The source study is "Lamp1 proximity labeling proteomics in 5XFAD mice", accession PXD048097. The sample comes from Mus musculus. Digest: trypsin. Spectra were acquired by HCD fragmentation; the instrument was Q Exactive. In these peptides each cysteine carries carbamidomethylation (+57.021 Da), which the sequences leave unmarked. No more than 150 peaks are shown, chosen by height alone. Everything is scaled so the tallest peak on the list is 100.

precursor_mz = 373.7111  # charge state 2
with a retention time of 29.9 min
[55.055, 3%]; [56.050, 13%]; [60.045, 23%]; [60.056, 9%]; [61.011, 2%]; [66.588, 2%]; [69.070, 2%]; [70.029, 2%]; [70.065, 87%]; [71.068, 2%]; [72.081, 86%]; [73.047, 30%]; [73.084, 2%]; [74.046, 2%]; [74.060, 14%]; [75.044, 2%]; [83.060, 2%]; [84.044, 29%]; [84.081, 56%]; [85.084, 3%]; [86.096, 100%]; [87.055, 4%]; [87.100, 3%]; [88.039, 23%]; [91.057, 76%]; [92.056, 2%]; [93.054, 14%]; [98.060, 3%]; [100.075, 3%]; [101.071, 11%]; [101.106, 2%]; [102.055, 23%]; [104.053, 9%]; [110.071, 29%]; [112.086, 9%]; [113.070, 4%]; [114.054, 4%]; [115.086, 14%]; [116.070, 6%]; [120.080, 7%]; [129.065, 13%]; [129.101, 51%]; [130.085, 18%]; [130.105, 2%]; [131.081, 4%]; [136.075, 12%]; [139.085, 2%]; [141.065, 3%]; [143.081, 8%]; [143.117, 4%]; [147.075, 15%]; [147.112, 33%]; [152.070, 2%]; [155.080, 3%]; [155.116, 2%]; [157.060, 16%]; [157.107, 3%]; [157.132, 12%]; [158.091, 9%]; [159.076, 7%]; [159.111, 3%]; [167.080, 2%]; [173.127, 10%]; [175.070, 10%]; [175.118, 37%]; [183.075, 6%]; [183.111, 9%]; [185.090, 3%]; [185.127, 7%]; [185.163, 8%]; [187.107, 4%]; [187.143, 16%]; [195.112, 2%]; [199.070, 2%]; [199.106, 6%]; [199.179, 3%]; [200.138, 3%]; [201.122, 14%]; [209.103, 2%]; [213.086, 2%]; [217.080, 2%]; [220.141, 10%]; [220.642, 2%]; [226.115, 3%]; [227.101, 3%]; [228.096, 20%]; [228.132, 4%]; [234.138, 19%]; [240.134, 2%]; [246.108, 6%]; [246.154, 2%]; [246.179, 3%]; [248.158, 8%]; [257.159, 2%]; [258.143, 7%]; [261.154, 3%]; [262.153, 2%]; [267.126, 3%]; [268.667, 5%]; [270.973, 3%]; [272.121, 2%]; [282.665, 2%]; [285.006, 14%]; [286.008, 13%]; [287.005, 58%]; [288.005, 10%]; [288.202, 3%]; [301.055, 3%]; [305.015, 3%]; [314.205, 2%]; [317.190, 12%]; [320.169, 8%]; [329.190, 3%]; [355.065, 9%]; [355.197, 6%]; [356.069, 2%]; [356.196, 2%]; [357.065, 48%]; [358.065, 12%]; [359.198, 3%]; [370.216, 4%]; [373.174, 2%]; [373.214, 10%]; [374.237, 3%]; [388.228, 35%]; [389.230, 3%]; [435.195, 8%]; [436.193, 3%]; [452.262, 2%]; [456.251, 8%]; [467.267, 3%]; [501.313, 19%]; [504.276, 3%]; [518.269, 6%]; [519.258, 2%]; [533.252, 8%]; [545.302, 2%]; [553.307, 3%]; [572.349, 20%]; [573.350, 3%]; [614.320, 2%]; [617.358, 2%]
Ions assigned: y1+ +R (175.118) | y2+ +A (246.154) | y3+ +A (317.190) | y4+ +A (388.228) | y5+ +L (501.313) | y6+ +A (572.349) | b2+ +SS (175.070) | b3+ +A (246.108) | y1-H2O+ (157.107) | y1-NH3+ (158.091) | y4-H2O+ (370.216) | b2-H2O+ (157.060) | b3-H2O+ (228.096) | a1+ (60.045) | a2+ (147.075) | imm(L/I) (86.096) | imm(R-NH3) (112.086) | imm(L/I) iso1 (87.100) | y4+ iso1 (389.230) | y6+ iso1 (573.350)
Proposed sequence: SSALAAAR
Estimated confidence: firm
Monoisotopic mass: 745.4083 Da | From protein: Ribosome-releasing factor 2, mitochondrial (Gfm2, Q8R2Q4) | Position in protein: 452-459 | Species: Mus musculus | Measured neutral mass: 745.408 Da | Order taken from the database: none